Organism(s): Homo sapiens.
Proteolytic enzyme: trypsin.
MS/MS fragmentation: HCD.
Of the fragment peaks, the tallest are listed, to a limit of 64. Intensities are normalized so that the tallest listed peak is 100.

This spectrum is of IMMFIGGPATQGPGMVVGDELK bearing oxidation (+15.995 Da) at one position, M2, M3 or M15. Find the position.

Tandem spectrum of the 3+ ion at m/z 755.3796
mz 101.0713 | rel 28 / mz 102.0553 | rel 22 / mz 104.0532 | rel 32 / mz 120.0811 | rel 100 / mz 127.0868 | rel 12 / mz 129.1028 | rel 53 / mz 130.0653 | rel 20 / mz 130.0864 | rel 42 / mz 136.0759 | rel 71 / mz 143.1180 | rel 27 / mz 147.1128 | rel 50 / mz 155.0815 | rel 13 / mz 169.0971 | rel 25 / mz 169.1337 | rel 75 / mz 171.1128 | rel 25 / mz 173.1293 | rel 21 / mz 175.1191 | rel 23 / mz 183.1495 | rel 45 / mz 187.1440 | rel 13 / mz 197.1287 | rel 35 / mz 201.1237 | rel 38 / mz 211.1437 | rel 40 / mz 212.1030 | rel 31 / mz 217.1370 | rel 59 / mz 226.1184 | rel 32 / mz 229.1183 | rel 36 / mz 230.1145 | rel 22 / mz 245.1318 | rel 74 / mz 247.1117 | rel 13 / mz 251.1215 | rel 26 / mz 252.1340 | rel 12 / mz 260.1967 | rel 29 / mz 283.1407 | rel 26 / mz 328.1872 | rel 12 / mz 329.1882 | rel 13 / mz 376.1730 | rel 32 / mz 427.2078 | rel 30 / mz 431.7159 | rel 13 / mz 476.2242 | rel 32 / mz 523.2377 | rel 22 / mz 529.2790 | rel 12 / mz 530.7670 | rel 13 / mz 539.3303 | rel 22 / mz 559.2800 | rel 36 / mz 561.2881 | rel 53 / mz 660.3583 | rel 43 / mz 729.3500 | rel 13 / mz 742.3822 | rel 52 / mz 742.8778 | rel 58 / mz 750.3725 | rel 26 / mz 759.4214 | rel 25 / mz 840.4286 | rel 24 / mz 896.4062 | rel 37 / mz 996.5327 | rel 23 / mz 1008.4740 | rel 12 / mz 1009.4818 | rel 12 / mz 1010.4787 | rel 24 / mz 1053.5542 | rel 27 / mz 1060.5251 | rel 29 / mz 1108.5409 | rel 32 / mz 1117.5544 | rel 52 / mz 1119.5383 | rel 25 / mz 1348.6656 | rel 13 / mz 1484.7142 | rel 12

Evidence: b3+ at 376.1730, y11++ at 559.2800 and y11+ at 1117.5544. Fits M15. Does not fit M3. A modification at M15 accounts for b2+ at 245.1318, y11++ at 559.2800 and y11+ at 1117.5544, whereas one at M2 does not. The modification is located at M15, i.e. IMMFIGGPATQGPGM[Oxidation]VVGDELK.

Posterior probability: 99%
Peak assignments: 101.0713 immonium Q | 102.0553 immonium E | 104.0532 immonium M | 120.0811 immonium F | 129.1028 y1-H2O+ | 130.0864 y1-NH3+ | 147.1128 y1+ | 212.1030 GGP internal | 217.1370 a2+ | 226.1184 GPA internal | 245.1318 b2+ | 260.1967 y2+ | 283.1407 QGP internal | 376.1730 b3+ | 523.2377 b4+ | 530.7670 y10++ | 559.2800 y11++ | 561.2881 y5+ | 660.3583 y6+ | 750.3725 b7+ | 759.4214 y7+ | 996.5327 y10-CH4SO+ | 1010.4787 y20++ | 1053.5542 y11-CH4SO+ | 1060.5251 y10+ | 1117.5544 y11+